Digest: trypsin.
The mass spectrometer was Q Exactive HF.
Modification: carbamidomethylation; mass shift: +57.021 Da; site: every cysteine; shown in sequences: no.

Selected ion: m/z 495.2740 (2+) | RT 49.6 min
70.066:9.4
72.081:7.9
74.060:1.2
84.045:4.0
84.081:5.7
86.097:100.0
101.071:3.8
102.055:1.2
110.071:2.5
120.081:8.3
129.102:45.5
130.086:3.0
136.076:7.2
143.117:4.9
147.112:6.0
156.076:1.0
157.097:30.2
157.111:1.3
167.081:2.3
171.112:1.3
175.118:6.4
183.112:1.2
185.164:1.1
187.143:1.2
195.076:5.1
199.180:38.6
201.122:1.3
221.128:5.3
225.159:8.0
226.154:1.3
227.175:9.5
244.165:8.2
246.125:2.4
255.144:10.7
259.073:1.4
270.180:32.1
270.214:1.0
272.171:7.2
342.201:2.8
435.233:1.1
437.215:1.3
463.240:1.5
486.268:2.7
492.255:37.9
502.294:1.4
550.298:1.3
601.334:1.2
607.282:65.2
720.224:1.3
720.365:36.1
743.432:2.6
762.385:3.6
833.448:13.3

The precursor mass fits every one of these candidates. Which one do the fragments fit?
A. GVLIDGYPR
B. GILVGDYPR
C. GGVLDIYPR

Answer A: GVLIDGYPR. Count the b and y ions that match: 9 for A, 5 for B and 3 for C.

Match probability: 0.99
Labelled peaks:
  175.118 y1
  272.171 y2
  435.233 y3
  492.255 y4
  607.282 y5
  720.365 y6
  833.448 y7
  157.097 b2
  270.180 b3
  255.144 y2-NH3
  129.102 a2
  486.268 p-H2O++
  199.180 int LI-CO
  227.175 int LI
  342.201 int LID
  70.066 imm. P
  72.081 imm. V
  86.097 imm. L/I
  136.076 imm. Y